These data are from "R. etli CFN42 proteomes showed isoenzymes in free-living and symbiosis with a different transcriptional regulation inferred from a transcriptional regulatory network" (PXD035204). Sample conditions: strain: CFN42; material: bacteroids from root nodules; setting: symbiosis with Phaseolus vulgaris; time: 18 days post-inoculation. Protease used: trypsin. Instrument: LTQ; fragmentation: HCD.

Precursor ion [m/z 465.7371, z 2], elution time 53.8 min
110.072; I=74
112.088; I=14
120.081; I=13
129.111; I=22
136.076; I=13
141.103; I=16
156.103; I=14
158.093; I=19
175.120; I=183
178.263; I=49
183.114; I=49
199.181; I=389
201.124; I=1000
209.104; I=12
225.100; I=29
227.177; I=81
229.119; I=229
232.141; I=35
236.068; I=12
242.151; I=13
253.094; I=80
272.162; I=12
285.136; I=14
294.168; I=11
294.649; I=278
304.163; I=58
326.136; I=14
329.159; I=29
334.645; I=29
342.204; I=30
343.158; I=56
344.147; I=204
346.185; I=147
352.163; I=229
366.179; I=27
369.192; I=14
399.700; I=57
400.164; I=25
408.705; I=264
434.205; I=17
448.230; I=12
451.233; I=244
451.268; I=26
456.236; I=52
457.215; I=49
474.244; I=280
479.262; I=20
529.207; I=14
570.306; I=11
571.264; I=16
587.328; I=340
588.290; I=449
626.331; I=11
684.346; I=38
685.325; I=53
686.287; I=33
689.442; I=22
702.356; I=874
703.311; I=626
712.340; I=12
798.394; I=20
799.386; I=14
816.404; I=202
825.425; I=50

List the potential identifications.
DLDLQNGR
P(correct): 0.99

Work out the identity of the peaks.
- y1 +R, 175.120
- y2 +G, 232.141
- y3 +N, 346.185
- y4 +Q, 474.244
- y5 +L, 587.328
- y5²⁺, 294.168
- y6 +D, 702.356
- b2 +DL, 229.119
- b3 +D, 344.147
- y1-NH3, 158.093
- y3-NH3, 329.159
- y4-H2O, 456.236
- y5-NH3, 570.306
- y6-H2O, 684.346
- y6-NH3, 685.325
- b3-H2O, 326.136
- a2, 201.124
- int. LQ, 242.151
- imm(R-NH3), 112.088
Looks chimeric with: LLDHFER (2+, m/z 465.25): b2 227.177, y2 304.163, b3 342.204, y3 451.233, b4 479.262, y4 588.290, b5 626.331, y6 816.404